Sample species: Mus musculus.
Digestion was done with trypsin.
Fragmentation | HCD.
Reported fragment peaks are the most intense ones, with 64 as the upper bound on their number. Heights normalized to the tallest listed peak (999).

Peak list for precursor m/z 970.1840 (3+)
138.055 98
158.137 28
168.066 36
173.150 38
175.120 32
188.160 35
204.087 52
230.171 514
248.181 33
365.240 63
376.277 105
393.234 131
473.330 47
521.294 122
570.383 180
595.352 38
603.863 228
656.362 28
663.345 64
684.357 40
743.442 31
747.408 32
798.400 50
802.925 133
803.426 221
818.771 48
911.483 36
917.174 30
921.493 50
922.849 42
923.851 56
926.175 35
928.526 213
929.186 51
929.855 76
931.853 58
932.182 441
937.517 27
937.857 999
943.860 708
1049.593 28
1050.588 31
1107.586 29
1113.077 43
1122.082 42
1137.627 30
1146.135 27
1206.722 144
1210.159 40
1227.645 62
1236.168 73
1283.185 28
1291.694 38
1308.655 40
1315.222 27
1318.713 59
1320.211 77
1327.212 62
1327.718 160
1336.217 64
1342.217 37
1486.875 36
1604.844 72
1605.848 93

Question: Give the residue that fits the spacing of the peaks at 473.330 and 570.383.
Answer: The spacing comes out at 97.053. That corresponds to proline (P), residue mass 97.053.

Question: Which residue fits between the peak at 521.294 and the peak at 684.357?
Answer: Gap of 163.063 observed, consistent with residue mass 163.063 for tyrosine (Y).

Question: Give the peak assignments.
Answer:
- y1 +K[TMT6plex], 376.277
- y2 +P, 473.330
- y3 +P, 570.383
- y9, 1206.722
- y9++, 603.863
- b1 +[TMT6plex]-Y, 393.234
- b2 +Q, 521.294
- b3 +Y, 684.357
- b5 +GG, 798.400
- b6 +L, 911.483
- b10++, 663.345
- y9-NH3++, 595.352
- y12-H3PO4++, 743.442
- b10-NH3, 1308.655
- b13-H3PO4, 1604.844
- b13-H3PO4++, 802.925
- a1, 365.240
- a3, 656.362
- p-H3PO4+++, 937.517
- cleaved tag, 230.171
- b13-H3PO4++ isotope, 803.426
- b13-H3PO4 isotope, 1605.848

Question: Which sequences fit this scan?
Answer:
- [TMT6plex]-YQYGGLNSGRPVT[Phospho]PPRTANPPK[TMT6plex] 99%

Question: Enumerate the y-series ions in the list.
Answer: y1, y2, y3 and y9.